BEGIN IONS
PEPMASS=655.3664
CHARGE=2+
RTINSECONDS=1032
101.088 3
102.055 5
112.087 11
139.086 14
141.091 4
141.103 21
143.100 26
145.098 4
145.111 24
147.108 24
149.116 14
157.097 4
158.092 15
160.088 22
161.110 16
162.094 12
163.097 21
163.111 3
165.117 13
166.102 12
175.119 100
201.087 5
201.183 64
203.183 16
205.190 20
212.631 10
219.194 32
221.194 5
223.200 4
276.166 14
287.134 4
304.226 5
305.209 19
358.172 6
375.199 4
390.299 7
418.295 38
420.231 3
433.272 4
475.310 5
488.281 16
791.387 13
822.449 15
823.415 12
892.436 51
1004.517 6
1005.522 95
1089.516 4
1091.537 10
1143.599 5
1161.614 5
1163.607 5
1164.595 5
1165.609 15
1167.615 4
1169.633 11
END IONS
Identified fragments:
y_1 +R: 175.12
y_3 +AE: 375.20
y_4 +L: 488.28
y_7 +SSE: 791.39
y_8 +T: 892.44
b_1 +(itraq8)-L: 418.30
b_5: 822.45
y_1-NH3: 158.09
y_2-NH3: 287.13
y_3-NH3: 358.17
a_1: 390.30
E immonium: 102.06
R-NH3 immonium: 112.09
tag ion: 305.21
Candidates:
* (itraq8)-LTSSELAER (confident)
Mods: an iTRAQ 8-plex tag on the N-terminus
Elemental formula: C48[13C]7H96N15[15N]O20
Calculated monoisotopic mass: 1308.7192 Da
Precursor mass error: -0.7 ppm
Intensity explained: 34%
Observed mass: 1308.718 Da

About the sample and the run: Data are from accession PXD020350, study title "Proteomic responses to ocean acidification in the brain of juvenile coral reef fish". The sample was prepared from Acanthochromis polyacanthus. The sample: material: whole brain; time: juvenile, 5 weeks old; extract: protein, tryptic peptides, SCX fractionated; mixed channels: control and elevated CO2 (short-term, long-term, inter-generational) for sensitive and tolerant parental phenotypes. The proteins were cleaved with trypsin. Measurements were performed with Q Exactive HF as the instrument.